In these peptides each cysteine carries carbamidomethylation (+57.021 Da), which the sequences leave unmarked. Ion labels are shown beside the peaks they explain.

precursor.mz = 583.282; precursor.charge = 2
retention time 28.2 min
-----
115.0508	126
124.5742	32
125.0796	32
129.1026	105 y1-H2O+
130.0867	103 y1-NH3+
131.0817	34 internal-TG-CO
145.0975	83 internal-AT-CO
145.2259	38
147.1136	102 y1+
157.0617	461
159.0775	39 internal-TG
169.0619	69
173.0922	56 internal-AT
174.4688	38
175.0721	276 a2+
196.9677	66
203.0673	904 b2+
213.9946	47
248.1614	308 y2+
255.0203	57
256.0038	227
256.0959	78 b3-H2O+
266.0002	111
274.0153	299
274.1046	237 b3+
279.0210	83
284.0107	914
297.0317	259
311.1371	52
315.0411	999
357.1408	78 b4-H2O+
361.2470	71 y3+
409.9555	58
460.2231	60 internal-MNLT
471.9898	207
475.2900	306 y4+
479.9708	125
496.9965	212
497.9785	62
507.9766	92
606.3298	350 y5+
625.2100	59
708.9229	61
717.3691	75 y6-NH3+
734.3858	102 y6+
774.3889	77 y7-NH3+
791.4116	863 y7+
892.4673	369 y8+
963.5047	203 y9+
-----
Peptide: SDATGQMNLTK (99%)
Modifications: none
Elemental formula: C46H80N14O19S
Intensity explained: 50%
Cleavages seen: 9 of 10
From protein: Macrophage-capping protein (CAPG, P40121)
Organism: Homo sapiens
Stretches of unproven order: S1-D2

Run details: The sample was taken from Homo sapiens. Fragmentation was carried out by HCD.